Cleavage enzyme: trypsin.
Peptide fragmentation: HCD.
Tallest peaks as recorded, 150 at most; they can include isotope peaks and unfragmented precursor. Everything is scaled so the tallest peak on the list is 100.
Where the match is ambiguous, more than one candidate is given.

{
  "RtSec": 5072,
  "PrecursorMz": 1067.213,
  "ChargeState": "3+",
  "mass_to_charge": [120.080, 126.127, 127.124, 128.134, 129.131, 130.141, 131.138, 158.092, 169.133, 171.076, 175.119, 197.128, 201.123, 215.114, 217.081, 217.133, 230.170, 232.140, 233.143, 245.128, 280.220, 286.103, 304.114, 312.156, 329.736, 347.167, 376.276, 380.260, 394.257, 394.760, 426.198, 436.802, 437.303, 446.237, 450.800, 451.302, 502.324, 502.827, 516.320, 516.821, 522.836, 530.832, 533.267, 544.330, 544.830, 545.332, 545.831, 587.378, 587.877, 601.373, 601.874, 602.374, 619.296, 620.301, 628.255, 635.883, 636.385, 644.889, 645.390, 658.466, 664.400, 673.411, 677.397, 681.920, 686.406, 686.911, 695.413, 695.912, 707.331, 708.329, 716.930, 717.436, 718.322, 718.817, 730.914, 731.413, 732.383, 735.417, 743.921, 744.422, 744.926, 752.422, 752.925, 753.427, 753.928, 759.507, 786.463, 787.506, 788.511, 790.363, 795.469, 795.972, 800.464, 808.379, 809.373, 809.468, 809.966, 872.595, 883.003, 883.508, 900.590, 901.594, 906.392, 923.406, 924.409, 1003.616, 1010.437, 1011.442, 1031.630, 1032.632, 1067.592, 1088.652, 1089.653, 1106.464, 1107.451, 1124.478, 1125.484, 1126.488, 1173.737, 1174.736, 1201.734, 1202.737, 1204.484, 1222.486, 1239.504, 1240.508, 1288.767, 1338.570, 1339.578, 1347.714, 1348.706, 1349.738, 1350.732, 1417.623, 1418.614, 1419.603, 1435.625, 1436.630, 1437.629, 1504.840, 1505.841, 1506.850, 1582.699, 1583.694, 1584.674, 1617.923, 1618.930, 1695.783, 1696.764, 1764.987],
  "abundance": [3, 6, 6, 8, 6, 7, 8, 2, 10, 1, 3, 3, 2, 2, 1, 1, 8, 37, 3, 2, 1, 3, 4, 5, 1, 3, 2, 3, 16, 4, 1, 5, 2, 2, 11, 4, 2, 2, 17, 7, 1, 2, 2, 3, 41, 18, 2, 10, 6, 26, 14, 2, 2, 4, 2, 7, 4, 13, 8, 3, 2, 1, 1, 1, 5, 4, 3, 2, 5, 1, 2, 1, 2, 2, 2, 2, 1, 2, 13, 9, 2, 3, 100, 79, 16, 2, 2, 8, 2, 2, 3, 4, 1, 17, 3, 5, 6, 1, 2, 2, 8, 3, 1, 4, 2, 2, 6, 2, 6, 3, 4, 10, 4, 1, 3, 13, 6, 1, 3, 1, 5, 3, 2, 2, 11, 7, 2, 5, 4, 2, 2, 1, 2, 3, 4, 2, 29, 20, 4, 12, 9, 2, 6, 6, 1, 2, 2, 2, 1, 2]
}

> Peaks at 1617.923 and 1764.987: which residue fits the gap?
Here the gap is 147.064, a match for phenylalanine (F) with its residue mass of 147.068.

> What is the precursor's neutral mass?
Take the m/z, subtract 1.00728, multiply what remains by 3, and you get 3198.617 Da.

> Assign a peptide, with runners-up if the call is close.
  [TMT6plex]-K[TMT6plex]AELMGISTDIFPVDNSDTSSSVDGR - almost certain

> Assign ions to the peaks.
imm(F) at 120.080 | reporter at 126.127 | reporter at 127.124 | reporter at 128.134 | reporter at 129.131 | reporter at 130.141 | reporter at 131.138 | y1-NH3 at 158.092 | internal-PV-CO at 169.133 | y1 at 175.119 | internal-PV at 197.128 | internal-IS at 201.123 | y2-NH3 at 215.114 | internal-TD at 217.081 | internal-FP-CO at 217.133 | tag ion at 230.170 | y2 at 232.140 | y2 13C at 233.143 | internal-FP at 245.128 | internal-STD-H2O at 286.103 | internal-STD at 304.114 | internal-PVD at 312.156 | b2²⁺ at 329.736 | y3 at 347.167 | b3²⁺ at 394.257 | b3²⁺ 13C at 394.760 | internal-PVDN at 426.198 | y4 at 446.237 | b4²⁺ at 450.800 | b4²⁺ 13C at 451.302 | b5²⁺ at 516.320 | b5²⁺ 13C at 516.821 | y5 at 533.267 | b6²⁺ at 544.830 | b6²⁺ 13C at 545.332 | b6²⁺ 13C2 at 545.831 | b7²⁺ at 601.373 | b7²⁺ 13C at 601.874 | b7²⁺ 13C2 at 602.374 | y6 at 620.301 | internal-PVDNSD at 628.255 | b8-H2O²⁺ at 635.883 | b8-H2O²⁺ 13C at 636.385 | b8²⁺ at 644.889 | b8²⁺ 13C at 645.390 | b2 at 658.466 | b9-H2O²⁺ at 686.406 | b9-H2O²⁺ 13C at 686.911 | b9²⁺ at 695.413 | b9²⁺ 13C at 695.912 | y7 at 707.331 | y7 13C at 708.329 | y14²⁺ at 718.322 | b10-H2O²⁺ at 743.921 | b10-H2O²⁺ 13C at 744.422 | b10-H2O²⁺ 13C2 at 744.926 | b10²⁺ at 752.925 | b10²⁺ 13C at 753.427 | b10²⁺ 13C2 at 753.928 | a3 at 759.507 | b3 at 787.506 | b3 13C at 788.511 | y8-H2O at 790.363 | b11-H2O²⁺ at 800.464 | y8 at 808.379 | b11²⁺ at 809.468 | b11²⁺ 13C at 809.966 | a4 at 872.595 | b12²⁺ at 883.003 | b12²⁺ 13C at 883.508 | b4 at 900.590 | b4 13C at 901.594 | y9 at 923.406 | y9 13C at 924.409 | y10 at 1010.437 | y10 13C at 1011.442 | b5 at 1031.630 | b5 13C at 1032.632 | b6 at 1088.652 | b6 13C at 1089.653 | y11-H2O at 1106.464 | y11-NH3 at 1107.451 | y11 at 1124.478 | y11 13C at 1125.484 | y11 13C2 at 1126.488 | a7 at 1173.737 | a7 13C at 1174.736 | b7 at 1201.734 | b7 13C at 1202.737 | y12-NH3 at 1222.486 | y12 at 1239.504 | y12 13C at 1240.508 | b8 at 1288.767 | y13 at 1338.570 | y13 13C at 1339.578 | y14-H2O at 1417.623 | y14-NH3 at 1418.614 | y14 at 1435.625 | y14 13C at 1436.630 | y14 13C2 at 1437.629 | b10 at 1504.840 | b10 13C at 1505.841 | b10 13C2 at 1506.850 | y15 at 1582.699 | y15 13C at 1583.694 | b11 at 1617.923 | b11 13C at 1618.930 | y16 at 1695.783 | b12 at 1764.987

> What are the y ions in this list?
y1, y2, y3, y4, y5, y6, y7, y8, y9, y10, y11, y12, y13, y14, y15 and y16.

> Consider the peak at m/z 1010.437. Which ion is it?
Peak m/z 1010.437 -> y10: the last 10 residues (SDTSSSVDGR), charge 1+.

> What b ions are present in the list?
b2, b3, b4, b5, b6, b7, b8, b9, b10, b11 and b12.

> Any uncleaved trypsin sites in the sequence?
Missed after K1; count 1.